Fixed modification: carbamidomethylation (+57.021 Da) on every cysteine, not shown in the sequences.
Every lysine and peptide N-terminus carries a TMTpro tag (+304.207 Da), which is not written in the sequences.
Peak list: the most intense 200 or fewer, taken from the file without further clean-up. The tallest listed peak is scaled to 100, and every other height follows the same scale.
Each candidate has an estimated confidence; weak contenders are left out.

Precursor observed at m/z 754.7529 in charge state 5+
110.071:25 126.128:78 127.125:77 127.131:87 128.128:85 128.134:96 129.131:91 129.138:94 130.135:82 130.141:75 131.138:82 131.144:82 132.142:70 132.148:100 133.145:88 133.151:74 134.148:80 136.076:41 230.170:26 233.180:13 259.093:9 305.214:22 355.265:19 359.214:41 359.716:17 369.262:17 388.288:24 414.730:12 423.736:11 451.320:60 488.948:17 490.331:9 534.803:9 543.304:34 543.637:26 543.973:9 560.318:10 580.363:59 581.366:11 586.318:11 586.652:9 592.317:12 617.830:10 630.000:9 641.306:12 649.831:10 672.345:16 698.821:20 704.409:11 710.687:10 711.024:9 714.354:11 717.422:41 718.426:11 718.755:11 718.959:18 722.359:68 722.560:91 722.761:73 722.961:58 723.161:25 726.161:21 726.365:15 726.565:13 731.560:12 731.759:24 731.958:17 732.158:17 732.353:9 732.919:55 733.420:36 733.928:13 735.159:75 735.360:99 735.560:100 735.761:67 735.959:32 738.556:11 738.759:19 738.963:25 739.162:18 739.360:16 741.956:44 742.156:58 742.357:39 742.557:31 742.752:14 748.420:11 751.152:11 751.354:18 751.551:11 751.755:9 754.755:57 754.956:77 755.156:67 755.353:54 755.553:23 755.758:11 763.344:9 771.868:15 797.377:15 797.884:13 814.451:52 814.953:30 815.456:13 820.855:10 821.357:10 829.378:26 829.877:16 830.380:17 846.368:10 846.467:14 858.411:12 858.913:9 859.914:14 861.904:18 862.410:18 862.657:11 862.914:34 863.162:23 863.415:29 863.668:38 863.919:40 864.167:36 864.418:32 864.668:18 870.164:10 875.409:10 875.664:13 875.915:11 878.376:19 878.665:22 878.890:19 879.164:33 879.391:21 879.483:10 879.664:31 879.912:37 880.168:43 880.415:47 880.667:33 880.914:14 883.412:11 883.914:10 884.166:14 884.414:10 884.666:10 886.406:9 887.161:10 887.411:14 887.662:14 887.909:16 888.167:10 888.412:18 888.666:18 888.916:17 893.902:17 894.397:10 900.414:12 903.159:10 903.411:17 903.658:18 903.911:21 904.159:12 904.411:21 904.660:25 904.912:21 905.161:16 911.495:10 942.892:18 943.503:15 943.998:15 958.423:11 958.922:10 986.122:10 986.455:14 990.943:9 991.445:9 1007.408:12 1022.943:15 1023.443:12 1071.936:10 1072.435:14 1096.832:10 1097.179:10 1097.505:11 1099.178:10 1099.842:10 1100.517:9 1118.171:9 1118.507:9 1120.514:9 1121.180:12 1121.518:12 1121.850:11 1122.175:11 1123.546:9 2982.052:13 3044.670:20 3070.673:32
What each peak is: [(451.320, "y1"), (580.363, "y2"), (717.422, "y3"), (359.214, "y3^2"), (846.467, "y4"), (423.736, "y4^2"), (704.409, "y6^2"), (732.919, "y7^2"), (488.948, "y7^3"), (814.451, "y8^2"), (543.304, "y8^3"), (586.318, "y9^3"), (672.345, "y11^3"), (710.687, "y12^3"), (369.262, "b1^2"), (641.306, "b5^2"), (698.821, "b6^2"), (763.344, "b7^2"), (820.855, "b8^2"), (878.376, "b9^2"), (942.892, "b10^2"), (1007.408, "b11^2"), (1071.936, "b12^2"), (414.730, "y4-18^2"), (534.803, "b4-98^2"), (592.317, "b5-98^2"), (649.831, "b6-98^2"), (714.354, "b7-98^2"), (771.868, "b8-98^2"), (829.378, "b9-98^2"), (893.902, "b10-98^2"), (958.423, "b11-98^2"), (1022.943, "b12-98^2"), (735.159, "prec-98^5"), (741.956, "prec-64^5"), (751.152, "prec-18^5"), (751.354, "prec-17^5"), (754.755, "prec^5"), (748.420, "int(GKEE)"), (110.071, "imm(H)"), (136.076, "imm(Y)"), (305.214, "tag ion"), (126.128, "tag reporter"), (127.125, "tag reporter"), (127.131, "tag reporter"), (128.128, "tag reporter"), (128.134, "tag reporter"), (129.131, "tag reporter"), (129.138, "tag reporter"), (130.135, "tag reporter"), (130.141, "tag reporter"), (131.138, "tag reporter"), (131.144, "tag reporter"), (132.142, "tag reporter"), (132.148, "tag reporter"), (133.145, "tag reporter"), (133.151, "tag reporter"), (134.148, "tag reporter"), (359.716, "y3^2 13C"), (543.637, "y8^3 13C"), (543.973, "y8^3 13C2"), (581.366, "y2 13C"), (586.652, "y9^3 13C"), (711.024, "y12^3 13C"), (718.426, "y3 13C"), (733.420, "y7^2 13C"), (733.928, "y7^2 13C2"), (735.360, "prec-98^5 13C"), (735.560, "prec-98^5 13C2"), (735.761, "prec-98^5 13C3"), (742.156, "prec-64^5 13C"), (742.357, "prec-64^5 13C2"), (742.557, "prec-64^5 13C3"), (751.551, "prec-17^5 13C"), (751.755, "prec-17^5 13C2"), (754.956, "prec^5 13C"), (755.156, "prec^5 13C2"), (755.353, "prec^5 13C3"), (814.953, "y8^2 13C"), (815.456, "y8^2 13C2"), (821.357, "b8^2 13C"), (829.877, "b9-98^2 13C"), (830.380, "b9-98^2 13C2"), (894.397, "b10-98^2 13C"), (958.922, "b11-98^2 13C"), (1023.443, "b12-98^2 13C"), (1072.435, "b12^2 13C")]
Top candidate: KM(ox)S(ph)DDDEDDEEEYGKEEHEK (secure, 99%)
Calculated monoisotopic mass: 3768.7344 Da; Mass error: -1.7 ppm; Bonds covered: 15 of 19; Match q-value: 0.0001; Taxon: Mus musculus

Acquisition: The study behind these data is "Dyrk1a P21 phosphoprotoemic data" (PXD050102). Source organism: Mus musculus. The sample: material: whole brain; time: postnatal day 21; extract: phosphopeptide immunoaffinity enrichment. Proteolysis: trypsin. Peptides were fragmented with HCD and the spectra were recorded on Orbitrap Fusion.